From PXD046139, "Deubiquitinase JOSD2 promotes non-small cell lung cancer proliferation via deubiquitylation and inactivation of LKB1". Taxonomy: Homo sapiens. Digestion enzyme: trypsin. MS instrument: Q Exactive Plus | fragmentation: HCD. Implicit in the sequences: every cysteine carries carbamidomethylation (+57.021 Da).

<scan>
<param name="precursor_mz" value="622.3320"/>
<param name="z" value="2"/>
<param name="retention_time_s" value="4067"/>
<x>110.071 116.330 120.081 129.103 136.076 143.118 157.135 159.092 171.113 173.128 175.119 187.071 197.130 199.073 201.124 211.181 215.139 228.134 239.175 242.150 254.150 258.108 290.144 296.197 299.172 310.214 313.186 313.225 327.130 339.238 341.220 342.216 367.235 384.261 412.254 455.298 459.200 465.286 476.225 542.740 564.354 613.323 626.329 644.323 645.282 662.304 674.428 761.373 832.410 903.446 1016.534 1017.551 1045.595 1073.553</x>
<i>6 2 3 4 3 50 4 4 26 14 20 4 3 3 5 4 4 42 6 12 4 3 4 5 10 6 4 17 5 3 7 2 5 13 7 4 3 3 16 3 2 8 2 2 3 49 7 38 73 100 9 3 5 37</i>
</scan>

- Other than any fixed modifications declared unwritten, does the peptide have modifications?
  None.

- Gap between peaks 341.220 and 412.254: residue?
  Subtraction gives 71.034, which matches the residue mass of alanine (A) (71.037).

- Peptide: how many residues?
  A total of 11 residues.

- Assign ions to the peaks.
  143.12 a2; 159.09 immonium W; 171.11 b2; 175.12 y1; 228.13 b3; 242.15 GLA internal; 290.14 y2; 313.19 GLAA internal; 313.23 a4; 341.22 b4; 384.26 a5; 412.25 b5; 459.20 y3-NH3; 465.29 b6-H2O; 476.23 y3; 564.35 b7-H2O; 613.32 parent-H2O++; 645.28 y4-NH3; 662.30 y4; 761.37 y5; 832.41 y6; 903.45 y7; 1016.53 y8; 1073.55 y9

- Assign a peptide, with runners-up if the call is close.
  #1 GLGLAAVWWDR [0.99]

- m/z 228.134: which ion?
  The ion observed at m/z 228.134 is b3. It represents the first 3 residues (GLG), charge 1+.

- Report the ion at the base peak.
  The peak at m/z 903.446 is y7: the last 7 residues (AAVWWDR), charge 1+.